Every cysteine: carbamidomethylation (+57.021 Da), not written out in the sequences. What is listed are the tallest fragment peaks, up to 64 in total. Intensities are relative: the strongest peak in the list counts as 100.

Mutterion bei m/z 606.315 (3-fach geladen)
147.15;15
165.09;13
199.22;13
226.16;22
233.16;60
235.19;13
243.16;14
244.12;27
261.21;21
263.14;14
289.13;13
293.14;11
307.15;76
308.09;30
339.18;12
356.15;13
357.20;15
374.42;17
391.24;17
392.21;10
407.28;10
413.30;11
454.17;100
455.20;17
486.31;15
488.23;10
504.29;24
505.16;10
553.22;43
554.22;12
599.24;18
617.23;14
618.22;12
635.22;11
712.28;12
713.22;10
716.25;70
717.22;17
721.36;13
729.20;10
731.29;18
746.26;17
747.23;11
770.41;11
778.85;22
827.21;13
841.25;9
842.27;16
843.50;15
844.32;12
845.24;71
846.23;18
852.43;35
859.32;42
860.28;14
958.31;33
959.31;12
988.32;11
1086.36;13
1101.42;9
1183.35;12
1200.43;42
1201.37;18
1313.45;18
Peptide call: IFDKINQLEYVFCK
Probability: 0.99
Other contenders: none
Chemical formula: C85H129N19O23S
Calculated monoisotopic mass: 1815.9229 Da
Intensity explained: 65%
Fragment assignments:
| m/z | ion |
|---|---|
| 147.15 | y1 |
| 233.16 | a2 |
| 261.21 | b2 |
| 289.13 | y2-18 |
| 307.15 | y2 |
| 454.17 | y3 |
| 455.20 | y3 isotope |
| 504.29 | b4 |
| 505.16 | b4 isotope |
| 553.22 | y4 |
| 554.22 | y4 isotope |
| 599.24 | b5-18 |
| 617.23 | b5 |
| 716.25 | y5 |
| 717.22 | y5 isotope |
| 721.36 | y11^2 |
| 731.29 | b6 |
| 778.85 | y12^2 |
| 845.24 | y6 |
| 846.23 | y6 isotope |
| 852.43 | y13^2 |
| 859.32 | b7 |
| 860.28 | b7 isotope |
| 958.31 | y7 |
| 959.31 | y7 isotope |
| 1086.36 | y8 |
| 1101.42 | b9 |
| 1200.43 | y9 |
| 1201.37 | y9 isotope |
| 1313.45 | y10 |

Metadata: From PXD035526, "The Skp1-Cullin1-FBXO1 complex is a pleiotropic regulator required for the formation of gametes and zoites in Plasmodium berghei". Sampled organism(s): Plasmodium berghei anka. The sample: strain: ANKA; extract: anti-HA co-immunoprecipitation. Fragment tolerance: 0.5 m/z.